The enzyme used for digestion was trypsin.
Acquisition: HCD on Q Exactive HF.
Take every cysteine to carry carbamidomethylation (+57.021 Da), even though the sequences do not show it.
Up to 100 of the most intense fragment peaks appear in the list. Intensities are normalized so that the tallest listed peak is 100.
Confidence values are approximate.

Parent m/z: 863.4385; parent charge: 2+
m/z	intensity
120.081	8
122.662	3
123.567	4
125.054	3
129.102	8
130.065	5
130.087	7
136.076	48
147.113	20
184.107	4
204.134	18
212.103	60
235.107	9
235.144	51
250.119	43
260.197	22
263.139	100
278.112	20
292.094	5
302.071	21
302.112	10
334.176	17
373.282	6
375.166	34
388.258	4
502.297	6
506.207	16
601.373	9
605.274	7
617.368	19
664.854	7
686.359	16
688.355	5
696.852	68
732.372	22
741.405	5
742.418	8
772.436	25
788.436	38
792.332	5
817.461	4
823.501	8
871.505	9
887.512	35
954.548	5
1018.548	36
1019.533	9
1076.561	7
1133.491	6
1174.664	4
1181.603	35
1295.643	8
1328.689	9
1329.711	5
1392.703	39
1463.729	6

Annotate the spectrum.
147.113,y1 +K
260.197,y2 +L
373.282,y3 +I
617.368,y5 +PM(ox)
788.436,y7 +GN
887.512,y8 +V
1018.548,y9 +M
1181.603,y10 +Y
1295.643,y11 +N
1392.703,y12 +P
696.852,y12^2+
1463.729,y13 +A
732.372,y13^2+
263.139,b2 +VY
334.176,b3 +A
129.102,y1-18
130.087,y1-17
823.501,y8-64
954.548,y9-64
664.854,y12-64^2+
235.144,a2
184.107,internal-PN-28
212.103,internal-PN
235.107,internal-YA
250.119,internal-NY-28
278.112,internal-NY
375.166,internal-PNY
506.207,internal-PNYM
605.274,internal-PNYMV
136.076,imm(Y)

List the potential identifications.
  VYAPNYMVGNPM(ox)ILK (95%)

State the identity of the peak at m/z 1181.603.
Peak m/z 1181.603 -> y10: the last 10 residues (YMVGNPMILK), charge 1+.

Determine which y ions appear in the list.
y1, y2, y3, y5, y7, y8, y9, y10, y11, y12 and y13.

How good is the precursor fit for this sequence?
Referenced to the computed m/z of 863.4388, the error is -0.3 ppm.

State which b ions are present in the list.
b2 and b3.